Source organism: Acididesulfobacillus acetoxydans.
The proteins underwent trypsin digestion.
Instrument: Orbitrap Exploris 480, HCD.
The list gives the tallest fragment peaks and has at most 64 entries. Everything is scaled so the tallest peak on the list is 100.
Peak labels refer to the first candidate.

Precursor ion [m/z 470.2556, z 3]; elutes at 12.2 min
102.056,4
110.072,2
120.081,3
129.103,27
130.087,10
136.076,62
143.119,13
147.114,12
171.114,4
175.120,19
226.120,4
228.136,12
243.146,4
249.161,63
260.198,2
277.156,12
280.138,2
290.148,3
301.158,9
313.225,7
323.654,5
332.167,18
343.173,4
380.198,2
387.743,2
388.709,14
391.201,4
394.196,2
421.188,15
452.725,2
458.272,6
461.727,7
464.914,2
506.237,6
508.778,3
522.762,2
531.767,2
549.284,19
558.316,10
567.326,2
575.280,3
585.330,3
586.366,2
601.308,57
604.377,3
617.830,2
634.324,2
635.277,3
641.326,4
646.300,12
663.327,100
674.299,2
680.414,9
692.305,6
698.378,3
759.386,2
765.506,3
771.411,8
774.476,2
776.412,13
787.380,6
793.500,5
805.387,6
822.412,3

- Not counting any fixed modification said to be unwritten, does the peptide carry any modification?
  Negative.

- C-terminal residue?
  Lysine, written K.

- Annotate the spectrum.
  147.114: y1, 260.198: y2, 604.377: y5, 774.476: y7, 387.743: y7 2+, 343.173: b3, 506.237: b4, 635.277: b5, 692.305: b6, 805.387: b7, 531.767: b9 2+, 575.280: b10 2+, 129.103: y1-H2O, 130.087: y1-NH3, 586.366: y5-H2O, 617.830: y11-H2O 2+, 674.299: b6-H2O, 787.380: b7-H2O, 394.196: b7-H2O 2+, 522.762: b9-H2O 2+, 102.056: imm E, 136.076: imm Y

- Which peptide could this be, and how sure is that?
  RGEYEGLKESIK
Posterior probability: 99%

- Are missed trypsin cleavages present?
  The number of missed sites is 2: after R1 and K8.

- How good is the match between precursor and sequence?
  From the calculated m/z, 470.2525, an error of +6.5 ppm follows.

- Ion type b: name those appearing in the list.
  b3, b4, b5, b6, b7, b9 and b10.